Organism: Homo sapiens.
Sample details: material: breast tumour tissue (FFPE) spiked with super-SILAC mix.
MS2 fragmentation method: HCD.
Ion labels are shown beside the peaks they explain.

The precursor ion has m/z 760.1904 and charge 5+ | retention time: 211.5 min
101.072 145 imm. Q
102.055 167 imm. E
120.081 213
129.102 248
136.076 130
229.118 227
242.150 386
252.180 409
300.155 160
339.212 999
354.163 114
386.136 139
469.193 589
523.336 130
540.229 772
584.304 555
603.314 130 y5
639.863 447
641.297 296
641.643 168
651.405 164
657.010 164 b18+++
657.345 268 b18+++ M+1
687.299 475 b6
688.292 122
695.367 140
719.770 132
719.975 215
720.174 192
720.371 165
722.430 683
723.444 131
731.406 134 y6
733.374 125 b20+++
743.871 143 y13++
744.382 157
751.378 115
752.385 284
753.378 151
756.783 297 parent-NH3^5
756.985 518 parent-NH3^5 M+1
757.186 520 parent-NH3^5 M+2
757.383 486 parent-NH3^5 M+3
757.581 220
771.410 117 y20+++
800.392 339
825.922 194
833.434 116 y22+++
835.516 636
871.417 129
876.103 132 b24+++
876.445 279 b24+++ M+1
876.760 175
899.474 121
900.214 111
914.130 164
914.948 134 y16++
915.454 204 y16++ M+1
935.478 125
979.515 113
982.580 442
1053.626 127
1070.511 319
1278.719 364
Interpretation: SDAEQRGENALKDAKNKLNDLEDALQQAKEDLAR (0.90)
Molecular formula: C156H262N50O60; Intensity explained: 27%; Source protein: Keratin, type II cytoskeletal 1 (KRT1, P04264); Residues: 427-460; Measured neutral mass: 3795.916 Da